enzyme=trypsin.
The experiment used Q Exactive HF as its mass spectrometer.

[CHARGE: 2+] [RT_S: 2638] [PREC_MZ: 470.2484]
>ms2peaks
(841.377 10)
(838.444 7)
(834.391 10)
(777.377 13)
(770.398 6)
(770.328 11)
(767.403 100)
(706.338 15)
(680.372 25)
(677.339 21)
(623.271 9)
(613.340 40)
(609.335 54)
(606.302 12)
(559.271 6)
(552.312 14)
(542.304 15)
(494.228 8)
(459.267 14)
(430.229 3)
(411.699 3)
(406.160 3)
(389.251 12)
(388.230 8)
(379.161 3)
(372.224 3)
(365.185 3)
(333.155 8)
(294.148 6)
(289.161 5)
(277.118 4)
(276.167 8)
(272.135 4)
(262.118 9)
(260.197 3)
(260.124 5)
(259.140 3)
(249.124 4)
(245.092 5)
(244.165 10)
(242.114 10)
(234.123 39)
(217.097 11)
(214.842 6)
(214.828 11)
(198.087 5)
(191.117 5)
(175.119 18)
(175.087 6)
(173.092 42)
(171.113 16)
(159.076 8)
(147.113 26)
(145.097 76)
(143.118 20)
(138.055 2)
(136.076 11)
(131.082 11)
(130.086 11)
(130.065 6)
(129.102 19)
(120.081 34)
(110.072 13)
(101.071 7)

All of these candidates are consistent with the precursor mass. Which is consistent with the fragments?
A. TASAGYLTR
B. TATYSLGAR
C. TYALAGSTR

A - TASAGYLTR. How many b and y ions does each candidate match? 10 for A, 4 for B and 3 for C.

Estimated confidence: 99%
Ions assigned: 131.082 internal AS-CO, 136.076 Imm-Y, 145.097 a(2)+, 159.076 internal AS, 173.092 b(2)+, 175.119 y(1)+, 242.114 b(3)-H2O+, 259.140 y(2)-NH3+, 260.124 b(3)+, 276.167 y(2)+, 372.224 y(3)-NH3+, 379.161 internal SAGY, 389.251 y(3)+, 552.312 y(4)+, 609.335 y(5)+, 680.372 y(6)+, 767.403 y(7)+, 838.444 y(8)+